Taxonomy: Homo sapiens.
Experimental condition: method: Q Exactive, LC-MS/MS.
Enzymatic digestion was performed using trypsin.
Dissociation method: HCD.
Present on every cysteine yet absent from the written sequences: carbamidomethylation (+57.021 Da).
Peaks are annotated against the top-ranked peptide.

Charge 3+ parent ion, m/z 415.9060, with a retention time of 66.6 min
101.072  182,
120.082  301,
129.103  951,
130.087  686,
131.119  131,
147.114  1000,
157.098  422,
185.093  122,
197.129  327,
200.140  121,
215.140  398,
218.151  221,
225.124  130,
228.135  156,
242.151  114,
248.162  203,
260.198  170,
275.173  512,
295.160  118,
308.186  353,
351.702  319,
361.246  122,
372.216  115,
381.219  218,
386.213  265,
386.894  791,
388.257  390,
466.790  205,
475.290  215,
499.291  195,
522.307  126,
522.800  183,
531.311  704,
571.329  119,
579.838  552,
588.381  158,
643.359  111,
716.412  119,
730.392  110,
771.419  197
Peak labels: 147.11 [y(1) +K]; 218.15 [y(2) +A]; 275.17 [y(3) +G]; 388.26 [y(4) +L]; 466.79 [y(8)²⁺]; 531.31 [y(9)²⁺ +E]; 579.84 [y(10)²⁺ +P]; 386.89 [y(10)³⁺]; 185.09 [b(2) +SP]; 730.39 [b(6)]; 129.10 [y(1)-H2O]; 130.09 [y(1)-NH3]; 200.14 [y(2)-H2O]; 499.29 [y(5)-NH3]; 522.31 [y(9)-H2O²⁺]; 522.80 [y(9)-NH3²⁺]; 571.33 [y(10)-NH3²⁺]; 157.10 [a(2)]; 242.15 [LQ internal]; 643.36 [PERFL internal]; 771.42 [PERFLQ internal]; 101.07 [imm Q]; 120.08 [imm F]
Sequences that fit:
  SPERFLQLGAK | very high, 99%
PTMs: none; Molecular formula: C56H92N16O16; Calculated mass: 1244.6877 Da; Error: +6.8 ppm; Bonds covered: 8 of 10; Source protein: Mitochondrial inner membrane m-AAA protease component paraplegin (SPG7, Q9UQ90); Taxon: Homo sapiens; Observed mass: 1244.696 Da